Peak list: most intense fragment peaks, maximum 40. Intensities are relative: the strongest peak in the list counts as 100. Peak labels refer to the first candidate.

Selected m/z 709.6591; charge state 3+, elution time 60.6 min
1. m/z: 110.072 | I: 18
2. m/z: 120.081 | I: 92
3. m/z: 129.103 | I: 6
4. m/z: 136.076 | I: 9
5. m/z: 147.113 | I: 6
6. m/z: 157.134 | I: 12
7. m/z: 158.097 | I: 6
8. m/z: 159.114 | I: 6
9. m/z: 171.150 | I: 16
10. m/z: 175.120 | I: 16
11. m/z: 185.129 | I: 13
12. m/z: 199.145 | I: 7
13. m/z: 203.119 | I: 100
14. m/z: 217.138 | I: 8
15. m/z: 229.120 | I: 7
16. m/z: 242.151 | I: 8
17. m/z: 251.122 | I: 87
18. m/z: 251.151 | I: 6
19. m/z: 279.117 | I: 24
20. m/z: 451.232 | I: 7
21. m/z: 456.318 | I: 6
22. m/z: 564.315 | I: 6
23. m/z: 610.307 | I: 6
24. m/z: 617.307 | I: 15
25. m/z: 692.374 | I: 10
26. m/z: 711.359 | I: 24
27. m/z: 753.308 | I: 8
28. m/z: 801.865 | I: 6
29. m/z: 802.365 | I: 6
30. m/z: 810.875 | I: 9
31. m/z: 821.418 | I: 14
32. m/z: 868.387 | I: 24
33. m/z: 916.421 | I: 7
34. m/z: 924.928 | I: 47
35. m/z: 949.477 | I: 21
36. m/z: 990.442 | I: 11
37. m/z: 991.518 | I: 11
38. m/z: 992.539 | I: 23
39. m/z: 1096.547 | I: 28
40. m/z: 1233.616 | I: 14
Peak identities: y_1 +R 175.120 | y_3 +FE 451.232 | y_4 +L 564.315 | y_5 +Q 692.374 | y_6 +E 821.418 | y_7 +Q 949.477 | y_8 +F 1096.547 | y_9 +H 1233.616 | y_9^2 617.307 | y_12^2 +EEE 810.875 | y_13^2 +D 868.387 | y_14^2 +L 924.928 | y_15^2 +M 990.442 | b_2 +FM 279.117 | y_12-H2O^2 801.865 | y_12-NH3^2 802.365 | y_14-NH3^2 916.421 | a_2 251.122 | internal LD 229.120 | internal QL 242.151 | Imm-H 110.072 | Imm-F 120.081
Proposed peptide: FMLDEEEHFQEQLFER
P(correct): 99%
Other contenders: nothing close
Formula: C95H135N23O31S; Share of listed intensity explained: 64%; Cleavages seen: 12 of 15; Observed mass: 2125.955 Da

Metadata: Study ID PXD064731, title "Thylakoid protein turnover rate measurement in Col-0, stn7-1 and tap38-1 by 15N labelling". The sample derives from Arabidopsis thaliana. Conditions of this sample: strain: Col-0; genotype: wild type; treatment: 15N metabolic labelling. The proteins underwent trypsin digestion. The instrument was Orbitrap Exploris 240, and the fragmentation method was HCD.